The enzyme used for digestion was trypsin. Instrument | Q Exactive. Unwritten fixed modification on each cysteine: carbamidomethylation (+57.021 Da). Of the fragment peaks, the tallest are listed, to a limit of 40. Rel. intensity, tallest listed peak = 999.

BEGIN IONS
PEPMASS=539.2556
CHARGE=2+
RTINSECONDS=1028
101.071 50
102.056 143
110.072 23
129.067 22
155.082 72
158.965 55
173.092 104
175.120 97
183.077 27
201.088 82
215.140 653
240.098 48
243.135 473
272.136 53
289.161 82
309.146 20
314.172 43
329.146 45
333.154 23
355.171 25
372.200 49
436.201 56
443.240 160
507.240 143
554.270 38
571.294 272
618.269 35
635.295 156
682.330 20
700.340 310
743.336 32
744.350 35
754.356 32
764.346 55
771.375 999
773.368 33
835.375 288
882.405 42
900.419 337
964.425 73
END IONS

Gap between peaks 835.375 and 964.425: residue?
The residue matching the gap of 129.050 is glutamate (E), residue mass 129.043.

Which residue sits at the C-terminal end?
Arginine, symbol R.

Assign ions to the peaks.
175.120 (y1 +R), 289.161 (y2 +N), 436.201 (y3 +M(+15.99)), 507.240 (y4 +A), 635.295 (y5 +Q), 764.346 (y6 +E), 835.375 (y7 +A), 964.425 (y8 +E), 243.135 (b2 +IE), 314.172 (b3 +A), 272.136 (y2-NH3), 372.200 (y3-CH4SO), 443.240 (y4-CH4SO), 571.294 (y5-CH4SO), 618.269 (y5-NH3), 700.340 (y6-CH4SO), 771.375 (y7-CH4SO), 900.419 (y8-CH4SO), 215.140 (a2), 173.092 (internal EA-CO), 183.077 (internal EA-H2O), 201.088 (internal EA), 329.146 (internal AEQ), 101.071 (imm Q), 102.056 (imm E)

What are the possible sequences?
IEAEQAM(+15.99)NR, high, 99%

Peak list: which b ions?
b2 and b3.